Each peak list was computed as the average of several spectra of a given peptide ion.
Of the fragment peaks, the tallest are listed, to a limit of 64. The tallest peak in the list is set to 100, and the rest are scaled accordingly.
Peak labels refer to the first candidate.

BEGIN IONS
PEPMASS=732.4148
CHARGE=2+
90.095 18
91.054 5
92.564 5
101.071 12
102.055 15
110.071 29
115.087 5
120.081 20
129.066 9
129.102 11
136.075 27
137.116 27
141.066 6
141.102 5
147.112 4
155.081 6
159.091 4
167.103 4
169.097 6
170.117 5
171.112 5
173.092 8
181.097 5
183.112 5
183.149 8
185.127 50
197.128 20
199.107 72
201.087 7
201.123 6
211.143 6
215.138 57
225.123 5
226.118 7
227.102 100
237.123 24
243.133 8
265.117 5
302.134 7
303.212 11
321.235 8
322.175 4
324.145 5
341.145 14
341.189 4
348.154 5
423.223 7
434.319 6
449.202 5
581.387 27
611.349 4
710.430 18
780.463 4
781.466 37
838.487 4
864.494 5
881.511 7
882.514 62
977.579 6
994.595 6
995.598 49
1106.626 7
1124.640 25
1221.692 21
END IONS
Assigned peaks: y1 +R(+10) 185.127, y2 +K(+8) 321.235, y3 +I 434.319, y4 +F 581.387, y5 +E 710.430, y6 +A 781.466, y7 +T 882.514, y8 +L 995.598, y9 +E 1124.640, y10 +P 1221.692, y10++ 611.349, b2 +EL 243.133, y8-H2O 977.579, y9-H2O 1106.626, b2-H2O 225.123, b3-H2O 322.175, a1 102.055, a2 215.138, internal TA-H2O 155.081, internal TA 173.092, internal LP-CO 183.149, internal PE-CO 199.107, internal AE 201.087, internal LP 211.143, internal PE 227.102, internal TAE 302.134, internal AEF 348.154, internal TAEF 449.202, Imm-F 120.081
Plausible peptides: {"ELPELTAEFIK(+8)R(+10)": "almost certain"}
Molecular formula: C54[13C]12H108N10[15N]6O20; Calculated mass: 1462.8150 Da; Share of listed intensity explained: 67%; Organism: Escherichia coli; Residues whose order the peaks leave open: E1-L2

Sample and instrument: The sample was sourced from Escherichia coli. Method used for fragmentation: HCD.